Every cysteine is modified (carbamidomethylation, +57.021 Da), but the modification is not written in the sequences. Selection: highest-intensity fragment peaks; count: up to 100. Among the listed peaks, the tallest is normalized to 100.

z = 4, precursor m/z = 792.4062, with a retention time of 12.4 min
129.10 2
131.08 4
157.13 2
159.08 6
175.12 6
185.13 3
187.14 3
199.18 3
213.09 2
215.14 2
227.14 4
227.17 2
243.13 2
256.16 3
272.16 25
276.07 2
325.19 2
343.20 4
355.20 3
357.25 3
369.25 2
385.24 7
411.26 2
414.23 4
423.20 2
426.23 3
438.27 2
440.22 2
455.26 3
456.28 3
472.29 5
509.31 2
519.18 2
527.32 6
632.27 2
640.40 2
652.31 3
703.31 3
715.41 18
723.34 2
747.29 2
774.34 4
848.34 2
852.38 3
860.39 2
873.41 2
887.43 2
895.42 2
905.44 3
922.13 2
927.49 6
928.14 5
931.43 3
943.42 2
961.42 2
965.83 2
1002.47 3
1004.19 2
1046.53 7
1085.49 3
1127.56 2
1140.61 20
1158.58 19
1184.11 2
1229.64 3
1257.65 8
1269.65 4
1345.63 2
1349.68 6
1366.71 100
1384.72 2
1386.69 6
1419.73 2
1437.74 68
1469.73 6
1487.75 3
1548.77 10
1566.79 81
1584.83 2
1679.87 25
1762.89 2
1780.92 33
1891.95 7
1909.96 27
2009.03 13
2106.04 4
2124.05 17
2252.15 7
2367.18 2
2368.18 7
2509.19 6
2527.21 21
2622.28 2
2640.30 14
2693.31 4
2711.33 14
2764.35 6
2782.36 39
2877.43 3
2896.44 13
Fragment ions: 175.12 y1 +R | 472.29 y4 +PSL | 715.41 y7 +SGV | 927.49 y9 +PD | 1140.61 y11 +GR | 1269.65 y12 +E | 1366.71 y13 +P | 1437.74 y14 +A | 1566.79 y15 +E | 1679.87 y16 +L | 1780.92 y17 +T | 1909.96 y18 +E | 2009.03 y19 +V | 2124.05 y20 +D | 2252.15 y21 +K | 2367.18 y22 +D | 2527.21 y23 +C | 2640.30 y24 +L | 2711.33 y25 +A | 2782.36 y26 +A | 928.14 y26^3 | 965.83 y27^3 +I | 159.08 b2 +SA | 272.16 b3 +L | 385.24 b4 +I | 456.28 b5 +A | 527.32 b6 +A | 640.40 b7 +L | 1158.58 b11 | 1257.65 b12 +V | 1386.69 b13 +E | 1487.75 b14 +T | 455.26 y4-NH3 | 1349.68 y13-NH3 | 1419.73 y14-H2O | 1548.77 y15-H2O | 1762.89 y17-H2O | 1891.95 y18-H2O | 2106.04 y20-H2O | 2509.19 y23-H2O | 2622.28 y24-H2O | 2693.31 y25-H2O | 2764.35 y26-H2O | 2877.43 y27-H2O | 438.27 b5-H2O | 509.31 b6-H2O | 1469.73 b14-H2O | 131.08 a2 | 357.25 a4 | 157.13 int. AL-CO | 185.13 int. AL | 187.14 int. TL-CO | 199.18 int. LI-CO | 213.09 int. PD | 215.14 int. TL | 227.17 int. LI | 243.13 int. LE | 256.16 int. IAA | 276.07 int. CD | 343.20 int. KDV | 369.25 int. ALIA | 440.22 int. PEGR | 519.18 int. CDKD | 652.31 int. PEGRPD
Hits:
* SALIAALCDKDVETLEAPEGRPDSGVPSLR: 0.99
Mods: only the fixed ones; Formula: C134H224N38O48S; Theoretical neutral mass: 3165.5976 Da; Cleavages seen: 22 of 29

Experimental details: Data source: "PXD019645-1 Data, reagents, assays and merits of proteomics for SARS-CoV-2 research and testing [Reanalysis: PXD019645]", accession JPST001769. The peptides come from proteins digested with trypsin. Instrument: Orbitrap Fusion Lumos.